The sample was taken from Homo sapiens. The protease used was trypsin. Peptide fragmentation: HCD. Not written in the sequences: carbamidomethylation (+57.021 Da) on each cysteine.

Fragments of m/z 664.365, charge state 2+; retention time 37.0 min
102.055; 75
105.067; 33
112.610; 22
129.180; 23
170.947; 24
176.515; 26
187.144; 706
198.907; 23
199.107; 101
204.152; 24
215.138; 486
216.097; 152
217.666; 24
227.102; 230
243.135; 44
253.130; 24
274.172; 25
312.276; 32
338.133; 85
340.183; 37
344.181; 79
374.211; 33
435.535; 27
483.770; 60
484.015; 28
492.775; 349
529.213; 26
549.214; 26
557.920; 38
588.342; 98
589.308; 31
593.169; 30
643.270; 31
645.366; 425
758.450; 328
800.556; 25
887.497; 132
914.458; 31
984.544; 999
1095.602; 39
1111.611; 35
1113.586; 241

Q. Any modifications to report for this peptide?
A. None to report.

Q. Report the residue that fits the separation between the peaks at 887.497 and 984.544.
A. Observed difference: 97.047. Matching residue: proline (P). Residue mass: 97.053.

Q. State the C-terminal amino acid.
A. That is arginine (R).

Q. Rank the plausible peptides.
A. TLEPELGTLQAR - 0.99

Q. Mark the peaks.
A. 984.54 = y9; 187.14 = a2; 215.14 = b2; 645.37 = y6; 492.78 = y9++; 758.45 = y7; 1113.59 = y10; 227.10 = internal EP; 887.50 = y8; 199.11 = internal EP-CO; 588.34 = y5; 344.18 = b3; 102.06 = E immonium; 483.77 = y9-H2O++; 243.14 = internal LE; 340.18 = internal LEP; 374.21 = y3

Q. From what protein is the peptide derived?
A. Interleukin-11 (IL11, P20809), residues 121 to 132.

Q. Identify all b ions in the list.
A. b2 and b3.